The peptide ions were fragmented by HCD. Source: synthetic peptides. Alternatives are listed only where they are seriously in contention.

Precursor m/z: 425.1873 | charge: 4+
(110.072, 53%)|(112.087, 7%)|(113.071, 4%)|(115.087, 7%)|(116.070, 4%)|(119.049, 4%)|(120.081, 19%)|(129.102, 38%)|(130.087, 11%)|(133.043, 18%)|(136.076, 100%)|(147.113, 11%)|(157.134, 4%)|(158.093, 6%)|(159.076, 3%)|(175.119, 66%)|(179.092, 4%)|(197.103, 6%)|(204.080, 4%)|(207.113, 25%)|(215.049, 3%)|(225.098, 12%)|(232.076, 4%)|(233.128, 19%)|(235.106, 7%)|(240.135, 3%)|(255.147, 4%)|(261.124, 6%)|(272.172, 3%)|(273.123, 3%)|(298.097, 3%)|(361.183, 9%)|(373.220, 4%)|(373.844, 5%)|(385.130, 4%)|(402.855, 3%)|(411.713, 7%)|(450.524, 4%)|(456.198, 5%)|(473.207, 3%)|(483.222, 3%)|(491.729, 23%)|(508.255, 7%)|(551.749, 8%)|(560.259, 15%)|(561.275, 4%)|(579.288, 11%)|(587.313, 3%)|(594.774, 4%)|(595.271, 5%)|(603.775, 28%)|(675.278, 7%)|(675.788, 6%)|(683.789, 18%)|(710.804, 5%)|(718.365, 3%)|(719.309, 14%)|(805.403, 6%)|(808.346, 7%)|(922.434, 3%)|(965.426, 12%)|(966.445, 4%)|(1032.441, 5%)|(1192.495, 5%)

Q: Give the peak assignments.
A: {"y1": 175.119, "y3": 361.183, "y4": 508.255, "y5": 579.288, "y7++": 411.713, "y8++": 491.729, "y9++": 560.259, "y9+++": 373.844, "y10++": 603.775, "y10+++": 402.855, "y11++": 683.789, "y11+++": 456.198, "y12++": 719.309, "b2": 261.124, "y1-NH3": 158.093, "y2-NH3": 273.123, "y5-H2O": 561.275, "y6-NH3": 718.365, "y8-NH3": 965.426, "y9-NH3++": 551.749, "y10-H2O++": 594.774, "y11-NH3++": 675.278, "a2": 233.128, "int. SH-CO": 197.103, "int. AC[Carbamidomethyl]-CO": 204.080, "int. YA-CO": 207.113, "int. SH": 225.098, "int. AC[Carbamidomethyl]": 232.076, "int. YA": 235.106, "int. HC[Carbamidomethyl]": 298.097, "int. C[Carbamidomethyl]SH": 385.130, "imm(H)": 110.072, "imm(R-NH3)": 112.087, "imm(F)": 120.081, "imm(C(cam))": 133.043, "imm(Y)": 136.076, "y10-H2O++ iso1": 595.271}

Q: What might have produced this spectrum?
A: PYAC[Carbamidomethyl]SHC[Carbamidomethyl]SRAFADR
Posterior probability: 99%
Alternatives: none found